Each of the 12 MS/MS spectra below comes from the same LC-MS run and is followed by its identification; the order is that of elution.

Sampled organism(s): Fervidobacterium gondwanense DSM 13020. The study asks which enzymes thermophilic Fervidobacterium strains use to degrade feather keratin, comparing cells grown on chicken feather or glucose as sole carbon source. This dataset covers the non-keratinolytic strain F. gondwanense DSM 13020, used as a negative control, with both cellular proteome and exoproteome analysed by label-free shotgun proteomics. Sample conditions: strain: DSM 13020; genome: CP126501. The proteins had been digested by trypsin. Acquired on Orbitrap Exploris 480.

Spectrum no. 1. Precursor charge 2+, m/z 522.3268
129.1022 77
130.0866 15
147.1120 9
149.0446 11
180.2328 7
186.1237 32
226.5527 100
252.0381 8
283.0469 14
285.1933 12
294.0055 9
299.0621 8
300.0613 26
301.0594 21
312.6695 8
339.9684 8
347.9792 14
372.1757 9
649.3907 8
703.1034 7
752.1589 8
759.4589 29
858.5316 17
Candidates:
- GKVLEEIKK, probability 90%
Error: +0.4 ppm
Taxon: Fervidobacterium gondwanense
Order not fixed by the main ion series: G1-K2, L4-K8
Peak annotations: 147.1120 (y1), 759.4589 (y6), 858.5316 (y7), 186.1237 (b2), 285.1933 (b3), 129.1022 (y1-H2O), 130.0866 (y1-NH3), 372.1757 (int(LEE))

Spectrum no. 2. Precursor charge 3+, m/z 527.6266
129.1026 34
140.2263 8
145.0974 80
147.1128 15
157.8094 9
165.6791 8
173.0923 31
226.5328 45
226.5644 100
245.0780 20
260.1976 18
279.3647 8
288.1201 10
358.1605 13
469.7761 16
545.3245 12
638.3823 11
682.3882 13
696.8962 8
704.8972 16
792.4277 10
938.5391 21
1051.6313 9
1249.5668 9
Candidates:
- TADELIKQHGVELK, probability 99%
Error: +0.6 ppm
Taxon: Fervidobacterium gondwanense
Order not fixed by the main ion series: T1-A2, E4-L5, K7-Q8, G10-E12
Peak annotations: 147.1128 (y1), 260.1976 (y2), 545.3245 (y5), 682.3882 (y6), 938.5391 (y8), 469.7761 (y8^2+), 1051.6313 (y9), 704.8972 (y12^2+), 173.0923 (b2), 288.1201 (b3), 129.1026 (y1-H2O), 792.4277 (y7-H2O), 638.3823 (y11-H2O^2+), 145.0974 (a2), 245.0780 (int(DE)), 358.1605 (int(DEL))

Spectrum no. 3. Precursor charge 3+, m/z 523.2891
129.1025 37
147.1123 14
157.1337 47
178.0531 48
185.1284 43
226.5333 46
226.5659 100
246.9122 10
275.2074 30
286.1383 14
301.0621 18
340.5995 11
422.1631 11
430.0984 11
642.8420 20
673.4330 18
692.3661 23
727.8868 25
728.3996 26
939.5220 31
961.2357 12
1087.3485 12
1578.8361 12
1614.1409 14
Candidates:
- IAVDMVHEGLIDKK, probability 99%
Error: +1.0 ppm
Taxon: Fervidobacterium gondwanense
Order not fixed by the main ion series: D4-V6, H7-E8, G9-D12
Peak annotations: 147.1123 (y1), 275.2074 (y2), 673.4330 (y6), 939.5220 (y8), 642.8420 (y11^2+), 692.3661 (y12^2+), 727.8868 (y13^2+), 185.1284 (b2), 129.1025 (y1-H2O), 157.1337 (a2), 286.1383 (int(AVD))

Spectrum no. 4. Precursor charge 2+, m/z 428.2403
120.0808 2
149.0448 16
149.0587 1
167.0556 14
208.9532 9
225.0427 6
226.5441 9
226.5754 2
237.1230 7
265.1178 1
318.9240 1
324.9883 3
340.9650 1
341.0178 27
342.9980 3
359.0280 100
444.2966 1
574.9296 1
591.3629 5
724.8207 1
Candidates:
- TYFVGIR, probability 90%
Error: +1.2 ppm
Taxon: Fervidobacterium gondwanense
Order not fixed by the main ion series: T1-Y2, V4-R7
Peak annotations: 444.2966 (y4), 591.3629 (y5), 265.1178 (b2), 237.1230 (a2), 120.0808 (imm. F)

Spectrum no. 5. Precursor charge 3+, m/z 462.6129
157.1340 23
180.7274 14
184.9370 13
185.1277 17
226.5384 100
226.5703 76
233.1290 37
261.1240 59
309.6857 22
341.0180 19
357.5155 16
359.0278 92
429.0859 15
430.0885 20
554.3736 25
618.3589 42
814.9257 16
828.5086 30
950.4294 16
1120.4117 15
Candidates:
- LAPYLPIPVM(+15.99)KK, probability 90%
Error: +1.2 ppm
Taxon: Fervidobacterium gondwanense
Order not fixed by the main ion series: L1-A2, P3-L5, P6-I7, P8-K12
Peak annotations: 618.3589 (y5), 309.6857 (y5^2+), 828.5086 (y7), 185.1277 (b2), 157.1340 (a2)

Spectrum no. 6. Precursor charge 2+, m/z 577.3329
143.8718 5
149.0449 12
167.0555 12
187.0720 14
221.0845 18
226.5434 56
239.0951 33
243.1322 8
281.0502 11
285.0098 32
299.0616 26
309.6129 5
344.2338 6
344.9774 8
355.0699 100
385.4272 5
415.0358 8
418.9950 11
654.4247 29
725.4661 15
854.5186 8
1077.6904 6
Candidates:
- GELEAPIVIGR, probability 90%
Error: +0.8 ppm
Taxon: Fervidobacterium gondwanense
Order not fixed by the main ion series: G1-E2, P6-R11
Peak annotations: 654.4247 (y6), 725.4661 (y7), 854.5186 (y8), 187.0720 (b2)

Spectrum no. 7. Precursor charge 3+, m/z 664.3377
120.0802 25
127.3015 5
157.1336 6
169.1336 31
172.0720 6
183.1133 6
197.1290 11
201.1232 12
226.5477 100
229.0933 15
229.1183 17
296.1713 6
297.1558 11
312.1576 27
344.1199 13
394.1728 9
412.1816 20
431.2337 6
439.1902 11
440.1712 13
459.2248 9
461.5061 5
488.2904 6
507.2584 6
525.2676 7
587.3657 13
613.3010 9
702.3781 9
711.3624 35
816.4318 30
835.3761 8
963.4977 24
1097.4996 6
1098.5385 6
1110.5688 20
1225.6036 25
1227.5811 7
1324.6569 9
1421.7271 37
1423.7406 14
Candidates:
- LDGNGIPVDFFNDVNARK, probability 99%
Error: +0.2 ppm
Taxon: Fervidobacterium gondwanense
Order not fixed by the main ion series: L1-D2, G3-I6, N15-K18
Peak annotations: 488.2904 (y4), 587.3657 (y5), 702.3781 (y6), 816.4318 (y7), 963.4977 (y8), 1110.5688 (y9), 1225.6036 (y10), 613.3010 (y10^2+), 1324.6569 (y11), 1421.7271 (y12), 711.3624 (y12^2+), 229.1183 (b2), 439.1902 (b5-H2O), 440.1712 (b5-NH3), 201.1232 (a2), 169.1336 (int(PV-CO)), 172.0720 (int(GN)), 197.1290 (int(PV)), 229.0933 (int(GNG)), 312.1576 (int(PVD)), 344.1199 (int(DGNG)), 459.2248 (int(PVDF)), 120.0802 (imm. F)

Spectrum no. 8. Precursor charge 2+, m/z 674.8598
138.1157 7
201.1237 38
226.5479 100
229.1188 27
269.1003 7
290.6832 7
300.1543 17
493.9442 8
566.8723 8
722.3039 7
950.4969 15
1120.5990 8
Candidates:
- DIAVDVTNFVQK, probability 90%
Error: +1.2 ppm
Taxon: Fervidobacterium gondwanense
Order not fixed by the main ion series: D1-I2, D5-K12
Peak annotations: 950.4969 (y8), 1120.5990 (y10), 229.1188 (b2), 300.1543 (b3), 201.1237 (a2)

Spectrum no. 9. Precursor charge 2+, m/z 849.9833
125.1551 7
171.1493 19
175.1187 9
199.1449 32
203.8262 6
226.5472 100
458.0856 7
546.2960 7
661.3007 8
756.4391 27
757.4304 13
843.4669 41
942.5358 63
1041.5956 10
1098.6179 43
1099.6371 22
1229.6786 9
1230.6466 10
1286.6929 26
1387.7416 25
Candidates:
- VVITGMGVVSPLGNSIR, probability 99%
Error: +1.3 ppm
Taxon: Fervidobacterium gondwanense
Order not fixed by the main ion series: P11-L12, G13-I16
Peak annotations: 175.1187 (y1), 546.2960 (y5), 756.4391 (y7), 843.4669 (y8), 942.5358 (y9), 1041.5956 (y10), 1098.6179 (y11), 1229.6786 (y12), 1286.6929 (y13), 1387.7416 (y14), 199.1449 (b2), 757.4304 (b8), 171.1493 (a2)

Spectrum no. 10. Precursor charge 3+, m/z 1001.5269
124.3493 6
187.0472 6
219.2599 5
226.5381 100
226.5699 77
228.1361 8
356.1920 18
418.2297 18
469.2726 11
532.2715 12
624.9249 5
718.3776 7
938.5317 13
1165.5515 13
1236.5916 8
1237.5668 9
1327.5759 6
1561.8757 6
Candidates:
- NIQIIENIPTMSVTVLAFNWSVNPSSK, probability 90%
Error: +0.2 ppm
Taxon: Fervidobacterium gondwanense
Order not fixed by the main ion series: N1-I2, I5-I8, P9-L16, F18-W20, S21-V22, P24-K27
Peak annotations: 418.2297 (y4), 532.2715 (y5), 718.3776 (y7), 1165.5515 (y10), 1236.5916 (y11), 228.1361 (b2), 356.1920 (b3), 469.2726 (b4), 938.5317 (b8)

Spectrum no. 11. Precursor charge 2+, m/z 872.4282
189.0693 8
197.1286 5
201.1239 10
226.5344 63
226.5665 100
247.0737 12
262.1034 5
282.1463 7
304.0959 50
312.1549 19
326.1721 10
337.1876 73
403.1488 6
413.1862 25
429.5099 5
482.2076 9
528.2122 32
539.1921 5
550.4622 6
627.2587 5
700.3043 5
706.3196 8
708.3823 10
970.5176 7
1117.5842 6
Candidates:
- (-17.03)-QITADDFVYAFELTK, probability 90%
Error: +0.9 ppm
Taxon: Fervidobacterium gondwanense
Order not fixed by the main ion series: Q1-T3, A4-D6, V8-Y9, A10-K15
Peak annotations: 708.3823 (y6), 970.5176 (y8), 1117.5842 (y9), 326.1721 (b3), 627.2587 (b6), 197.1286 (a2)

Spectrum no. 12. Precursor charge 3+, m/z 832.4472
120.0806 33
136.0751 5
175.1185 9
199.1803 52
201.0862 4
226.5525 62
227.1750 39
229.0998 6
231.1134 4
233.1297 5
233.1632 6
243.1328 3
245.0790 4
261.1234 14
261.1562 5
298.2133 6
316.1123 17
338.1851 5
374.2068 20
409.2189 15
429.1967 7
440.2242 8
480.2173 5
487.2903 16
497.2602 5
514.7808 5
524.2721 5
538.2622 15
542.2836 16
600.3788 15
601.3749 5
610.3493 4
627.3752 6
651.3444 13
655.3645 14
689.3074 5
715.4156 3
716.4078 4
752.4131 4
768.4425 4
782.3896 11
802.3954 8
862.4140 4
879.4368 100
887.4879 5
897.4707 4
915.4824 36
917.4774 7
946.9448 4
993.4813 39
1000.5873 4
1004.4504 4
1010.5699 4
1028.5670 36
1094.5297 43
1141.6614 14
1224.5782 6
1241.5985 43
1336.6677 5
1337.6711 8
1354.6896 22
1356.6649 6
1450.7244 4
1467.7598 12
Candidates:
- LLAEDLPYIILFTNPMIEAYR, probability 99%
Error: +0.6 ppm
Taxon: Fervidobacterium gondwanense
Order not fixed by the main ion series: E4-D5
Peak annotations: 175.1185 (y1), 338.1851 (y2), 409.2189 (y3), 538.2622 (y4), 651.3444 (y5), 782.3896 (y6), 879.4368 (y7), 440.2242 (y7^2+), 993.4813 (y8), 1094.5297 (y9), 1241.5985 (y10), 1354.6896 (y11), 1467.7598 (y12), 227.1750 (b2), 298.2133 (b3), 542.2836 (b5), 655.3645 (b6), 752.4131 (b7), 915.4824 (b8), 1028.5670 (b9), 1141.6614 (b10), 261.1234 (y4-NH3^2+), 862.4140 (y7-NH3), 1224.5782 (y10-NH3), 1336.6677 (y11-H2O), 1337.6711 (y11-NH3), 1450.7244 (y12-NH3), 524.2721 (b5-H2O), 897.4707 (b8-H2O), 1010.5699 (b9-H2O), 199.1803 (a2), 627.3752 (a6), 887.4879 (a8), 201.0862 (int(AE)), 229.0998 (int(PM)), 243.1328 (int(IE)), 245.0790 (int(ED)), 316.1123 (int(AED)), 374.2068 (int(LPY)), 429.1967 (int(LAED)), 487.2903 (int(LPYI)), 600.3788 (int(PYIIL)), 120.0806 (imm. F), 136.0751 (imm. Y)